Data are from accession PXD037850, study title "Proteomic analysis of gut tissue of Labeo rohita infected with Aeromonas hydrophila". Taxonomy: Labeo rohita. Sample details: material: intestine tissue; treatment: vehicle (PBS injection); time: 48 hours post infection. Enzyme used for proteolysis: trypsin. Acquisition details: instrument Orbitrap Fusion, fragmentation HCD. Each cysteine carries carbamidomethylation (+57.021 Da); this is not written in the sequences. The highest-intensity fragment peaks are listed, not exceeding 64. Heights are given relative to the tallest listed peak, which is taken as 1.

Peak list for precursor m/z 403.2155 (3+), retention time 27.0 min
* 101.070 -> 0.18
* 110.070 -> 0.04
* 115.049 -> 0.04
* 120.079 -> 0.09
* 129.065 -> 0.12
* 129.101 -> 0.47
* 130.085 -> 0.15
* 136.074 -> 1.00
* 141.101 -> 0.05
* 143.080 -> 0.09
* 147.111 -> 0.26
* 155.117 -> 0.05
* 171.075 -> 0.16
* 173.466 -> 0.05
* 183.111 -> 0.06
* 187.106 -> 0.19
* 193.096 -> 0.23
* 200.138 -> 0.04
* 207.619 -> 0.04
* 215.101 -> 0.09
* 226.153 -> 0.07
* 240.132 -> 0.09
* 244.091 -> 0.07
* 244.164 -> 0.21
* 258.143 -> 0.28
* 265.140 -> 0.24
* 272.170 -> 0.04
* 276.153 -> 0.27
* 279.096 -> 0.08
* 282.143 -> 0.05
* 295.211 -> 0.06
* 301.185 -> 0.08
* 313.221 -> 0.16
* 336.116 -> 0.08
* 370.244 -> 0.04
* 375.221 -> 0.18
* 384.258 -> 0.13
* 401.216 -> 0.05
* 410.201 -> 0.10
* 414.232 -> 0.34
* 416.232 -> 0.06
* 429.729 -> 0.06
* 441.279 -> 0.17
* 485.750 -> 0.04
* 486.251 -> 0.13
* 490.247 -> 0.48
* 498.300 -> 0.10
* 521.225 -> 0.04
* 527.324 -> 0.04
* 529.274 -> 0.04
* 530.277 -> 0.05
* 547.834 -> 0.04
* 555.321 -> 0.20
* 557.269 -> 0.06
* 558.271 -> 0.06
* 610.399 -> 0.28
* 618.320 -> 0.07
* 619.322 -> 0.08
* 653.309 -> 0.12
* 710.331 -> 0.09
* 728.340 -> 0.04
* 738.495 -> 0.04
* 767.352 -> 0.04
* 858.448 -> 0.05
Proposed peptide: KALAGGGYDVEK [0.99]
Monoisotopic mass: 1206.6245 Da
Precursor mass error: +0.2 ppm
Cleavages seen: 10 of 11
Protein match: Histone H1 (ROHU_023657, A0A498L675)
Residues: 54-65
Taxon: Labeo rohita
Fragment annotation:
  101.070 int. AG-CO
  115.049 int. GG
  129.065 int. AG
  129.101 y1-H2O
  130.085 y1-NH3
  136.074 imm(Y)
  147.111 y1
  183.111 b2-NH3
  187.106 int. DV-CO
  200.138 b2
  215.101 int. DV
  258.143 y2-H2O
  276.153 y2
  279.096 int. YD
  295.211 b3-H2O
  313.221 b3
  336.116 int. GYD
  375.221 y3
  384.258 b4
  441.279 b5
  490.247 y4
  498.300 b6
  527.324 a7
  555.321 b7
  653.309 y5
  710.331 y6
  767.352 y7